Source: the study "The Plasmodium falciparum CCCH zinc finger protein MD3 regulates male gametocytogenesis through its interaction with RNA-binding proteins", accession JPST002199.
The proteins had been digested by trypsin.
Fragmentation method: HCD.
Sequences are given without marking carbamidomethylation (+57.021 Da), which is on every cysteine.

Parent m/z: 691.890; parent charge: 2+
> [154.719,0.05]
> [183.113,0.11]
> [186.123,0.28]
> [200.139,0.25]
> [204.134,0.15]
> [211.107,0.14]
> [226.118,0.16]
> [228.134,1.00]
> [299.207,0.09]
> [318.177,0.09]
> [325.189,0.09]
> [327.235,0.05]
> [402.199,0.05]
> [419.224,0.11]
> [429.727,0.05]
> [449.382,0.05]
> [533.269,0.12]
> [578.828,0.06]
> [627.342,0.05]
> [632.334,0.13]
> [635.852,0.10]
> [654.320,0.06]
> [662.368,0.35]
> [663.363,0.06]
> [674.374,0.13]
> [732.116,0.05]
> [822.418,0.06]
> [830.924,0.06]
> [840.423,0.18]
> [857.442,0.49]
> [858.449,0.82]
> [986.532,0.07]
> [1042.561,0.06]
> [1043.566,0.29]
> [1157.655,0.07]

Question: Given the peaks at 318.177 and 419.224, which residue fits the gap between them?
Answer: The spacing of 101.047 matches threonine (T), whose residue mass is 101.048.

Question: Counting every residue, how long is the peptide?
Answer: Peptide length = 13 residues.

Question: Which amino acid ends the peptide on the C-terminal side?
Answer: Lysine, written K.

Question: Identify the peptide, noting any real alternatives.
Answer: INIGKPQVNTNGK (firm, 99%)

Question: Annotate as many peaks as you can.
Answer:
| m/z | ion |
|---|---|
| 186.123 | y2-H2O |
| 200.139 | a2 |
| 204.134 | y2 |
| 211.107 | b2-NH3 |
| 226.118 | internal PQ |
| 228.134 | b2 |
| 299.207 | internal IGK |
| 318.177 | y3 |
| 325.189 | internal PQV |
| 402.199 | y4-NH3 |
| 419.224 | y4 |
| 533.269 | y5 |
| 632.334 | y6 |
| 654.320 | internal PQVNTN |
| 840.423 | y8-NH3 |
| 857.442 | y8 |
| 1042.561 | y10 |

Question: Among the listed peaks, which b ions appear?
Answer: b2.

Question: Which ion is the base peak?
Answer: The signal at m/z 228.134 is annotated b2: the first 2 residues (IN), charge 1+.

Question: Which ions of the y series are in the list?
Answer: y2, y3, y4, y5, y6, y8 and y10.